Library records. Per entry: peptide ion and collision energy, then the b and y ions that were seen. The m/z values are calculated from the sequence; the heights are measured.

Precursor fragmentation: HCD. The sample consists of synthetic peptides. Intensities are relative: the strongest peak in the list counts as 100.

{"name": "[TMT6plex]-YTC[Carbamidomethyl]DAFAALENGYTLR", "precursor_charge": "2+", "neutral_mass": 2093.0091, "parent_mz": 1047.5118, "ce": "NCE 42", "MZ": [175.1190, 288.2030, 389.2507, 393.2336, 494.2812, 552.3140, 609.3355, 654.3119, 723.3784, 769.3388, 840.3759, 852.4210, 965.5051, 987.4443, 1036.5422, 1058.4814, 1107.5793, 1129.5186, 1254.6477, 1325.6848, 1440.7118], "y": [78, 11, 6, 52, 19, 8, 15, 10, 26, 100, 54, 5, 6, 36, 8, 24, 10, 25, 5, 22, 5], "ann": ["y1", "y2", "y3", "b1", "b2", "y4", "y5", "b3", "y6", "b4", "b5", "y7", "y8", "b6", "y9", "b7", "y10", "b8", "y11", "y12", "y13"]}

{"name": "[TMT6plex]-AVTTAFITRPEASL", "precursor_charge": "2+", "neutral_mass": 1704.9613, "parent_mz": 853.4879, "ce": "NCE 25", "MZ": [301.2073, 400.2757, 501.3234, 516.2664, 595.8584, 602.3711, 672.3675, 673.4082, 708.9061, 744.4246, 773.4152, 787.9406, 820.4766, 886.4993, 933.5607, 1033.5676, 1104.6047, 1190.7095, 1205.6525, 1306.7002, 1405.7686], "y": [63, 76, 38, 40, 82, 22, 7, 35, 100, 28, 21, 56, 31, 22, 32, 26, 27, 17, 24, 56, 35], "ann": ["b1", "b2", "b3", "y5", "b9²⁺", "b4", "y6", "b5", "b11²⁺", "b12²⁺", "y7", "b13²⁺", "b6", "y8", "b7", "y9", "y10", "b9", "y11", "y12", "y13"]}

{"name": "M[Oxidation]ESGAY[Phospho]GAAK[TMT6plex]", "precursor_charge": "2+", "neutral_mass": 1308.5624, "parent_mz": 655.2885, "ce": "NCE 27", "MZ": [277.0853, 364.1173, 376.2757, 421.1388, 445.2227, 447.3128, 473.7335, 492.1759, 517.2495, 518.3500, 575.3714, 735.2055, 818.4011, 889.4382, 946.4597, 1033.4917], "y": [85, 47, 62, 14, 8, 75, 10, 21, 38, 36, 100, 14, 46, 18, 45, 24], "ann": ["b2", "b3", "y1", "b4", "y6²⁺", "y2", "y7²⁺", "b5", "y8²⁺", "y3", "y4", "b6", "y5", "y6", "y7", "y8"]}

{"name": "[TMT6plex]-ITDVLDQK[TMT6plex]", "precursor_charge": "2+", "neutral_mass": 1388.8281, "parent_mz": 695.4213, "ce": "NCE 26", "MZ": [343.2543, 376.2757, 444.3019, 504.3343, 559.3289, 619.3613, 658.3973, 732.4453, 771.4814, 831.5137, 886.5083, 946.5406, 1014.5669, 1047.5884], "y": [28, 16, 9, 100, 54, 16, 16, 15, 12, 43, 89, 11, 8, 39], "ann": ["b1", "y1", "b2", "y2", "b3", "y3", "b4", "y4", "b5", "y5", "b6", "y6", "b7", "y7"]}

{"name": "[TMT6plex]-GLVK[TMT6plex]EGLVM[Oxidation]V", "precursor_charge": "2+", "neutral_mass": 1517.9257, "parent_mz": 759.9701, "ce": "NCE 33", "MZ": [265.1216, 287.1917, 364.1901, 400.2757, 493.3260, 499.3441, 521.8367, 578.3787, 627.9129, 701.4306, 856.6021, 985.6447, 1020.5961, 1042.6661, 1119.6646, 1155.7501, 1254.8186], "y": [10, 4, 3, 7, 17, 7, 11, 63, 100, 34, 3, 2, 3, 3, 2, 6, 6], "ann": ["y2", "b1", "y3", "b2", "b5²⁺", "b3", "b6²⁺", "b7²⁺", "b8²⁺", "b9²⁺", "b4", "b5", "y7", "b6", "y8", "b7", "b8"]}